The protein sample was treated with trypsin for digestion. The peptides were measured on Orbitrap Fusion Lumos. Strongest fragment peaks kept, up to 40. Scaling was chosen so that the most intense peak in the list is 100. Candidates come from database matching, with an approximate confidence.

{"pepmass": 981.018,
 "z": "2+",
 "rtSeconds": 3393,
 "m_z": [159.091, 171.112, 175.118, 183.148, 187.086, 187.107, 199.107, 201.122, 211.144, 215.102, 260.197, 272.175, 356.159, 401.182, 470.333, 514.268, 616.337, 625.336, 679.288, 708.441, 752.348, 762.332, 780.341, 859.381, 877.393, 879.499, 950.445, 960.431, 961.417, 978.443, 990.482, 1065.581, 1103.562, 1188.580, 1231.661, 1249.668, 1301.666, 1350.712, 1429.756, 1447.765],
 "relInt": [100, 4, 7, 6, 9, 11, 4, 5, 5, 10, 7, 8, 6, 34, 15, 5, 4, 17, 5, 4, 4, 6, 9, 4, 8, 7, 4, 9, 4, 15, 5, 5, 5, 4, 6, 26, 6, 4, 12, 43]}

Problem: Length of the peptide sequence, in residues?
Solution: Residue count: 17.

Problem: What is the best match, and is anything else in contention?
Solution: DVWLPTPSWGNHTPILK, probability 99%

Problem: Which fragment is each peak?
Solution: Imm-W (159.091), internal-PT-CO (171.112), internal-LP-CO (183.148), a2 (187.107), internal-PT (199.107), internal-LP (211.144), b2 (215.102), y2 (260.197), b3 (401.182), y4 (470.333), b4 (514.268), y11-H2O++ (616.337), y11++ (625.336), y6 (708.441), y8 (879.499), y9 (1065.581), y11-H2O (1231.661), y11 (1249.668), y12 (1350.712), y13-H2O (1429.756), y13 (1447.765)

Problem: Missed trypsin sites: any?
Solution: No missed cleavages.